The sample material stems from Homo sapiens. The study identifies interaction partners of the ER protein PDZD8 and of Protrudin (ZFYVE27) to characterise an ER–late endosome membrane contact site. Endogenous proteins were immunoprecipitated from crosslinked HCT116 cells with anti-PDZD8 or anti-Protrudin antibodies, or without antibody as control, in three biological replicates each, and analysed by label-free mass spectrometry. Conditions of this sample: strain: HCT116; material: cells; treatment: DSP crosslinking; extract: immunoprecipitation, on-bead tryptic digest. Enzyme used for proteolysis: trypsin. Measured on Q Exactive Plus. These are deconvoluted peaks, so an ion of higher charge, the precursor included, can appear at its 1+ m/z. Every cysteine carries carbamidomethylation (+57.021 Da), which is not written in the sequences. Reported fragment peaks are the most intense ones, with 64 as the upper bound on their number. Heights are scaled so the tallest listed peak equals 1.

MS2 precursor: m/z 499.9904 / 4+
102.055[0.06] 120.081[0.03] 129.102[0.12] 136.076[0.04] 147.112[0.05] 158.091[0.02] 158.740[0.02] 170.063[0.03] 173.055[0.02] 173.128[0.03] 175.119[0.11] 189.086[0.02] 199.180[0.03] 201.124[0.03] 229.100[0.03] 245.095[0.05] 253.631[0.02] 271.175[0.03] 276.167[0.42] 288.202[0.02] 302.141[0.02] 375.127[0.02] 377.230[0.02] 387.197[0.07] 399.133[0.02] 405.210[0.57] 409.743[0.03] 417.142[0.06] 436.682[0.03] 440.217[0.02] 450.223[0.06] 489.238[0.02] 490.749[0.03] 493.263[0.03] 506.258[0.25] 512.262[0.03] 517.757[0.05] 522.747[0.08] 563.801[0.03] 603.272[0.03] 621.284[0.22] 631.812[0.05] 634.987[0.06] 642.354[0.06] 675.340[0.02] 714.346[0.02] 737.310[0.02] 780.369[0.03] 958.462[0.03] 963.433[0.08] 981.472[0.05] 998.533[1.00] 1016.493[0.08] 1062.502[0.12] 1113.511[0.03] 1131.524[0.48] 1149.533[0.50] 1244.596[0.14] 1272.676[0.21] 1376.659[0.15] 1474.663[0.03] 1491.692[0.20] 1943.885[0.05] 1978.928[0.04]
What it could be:
1) DGPM[Oxidation]PKPHSVSLNDTETR, 0.90
2) DGP[Oxidation]MPKPHSVSLNDTETR, 0.10
These differ only in where the modification sits.
Formula: C82H133N25O31S
Monoisotopic mass: 1995.9320 Da
Mass error: +0.2 ppm
Bonds covered: 11 of 17
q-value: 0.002
Observed mass: 1995.932 Da
Residues whose order the peaks leave open: D1-G2, P3-M4, P5-S9
Fragment assignments, assuming the first: [(175.119, "y(1)"), (276.167, "y(2)"), (405.210, "y(3)"), (506.258, "y(4)"), (253.631, "y(4)²⁺"), (621.284, "y(5)"), (517.757, "y(9)²⁺"), (173.055, "b(2)"), (417.142, "b(4)"), (963.433, "b(9)"), (1062.502, "b(10)"), (1149.533, "b(11)"), (631.812, "b(12)²⁺"), (1376.659, "b(13)"), (1491.692, "b(14)"), (158.091, "y(1)-NH3"), (387.197, "y(3)-H2O"), (603.272, "y(5)-H2O"), (302.141, "y(5)-H2O²⁺"), (1016.493, "y(9)-H2O"), (399.133, "b(4)-H2O"), (675.340, "b(7)-CH4SO"), (522.747, "b(10)-H2O²⁺"), (1131.524, "b(11)-H2O"), (1244.596, "b(12)-H2O"), (1474.663, "b(14)-NH3"), (173.128, "int SL-CO"), (201.124, "int SL"), (245.095, "int PM[Oxidation]"), (102.055, "immonium E")]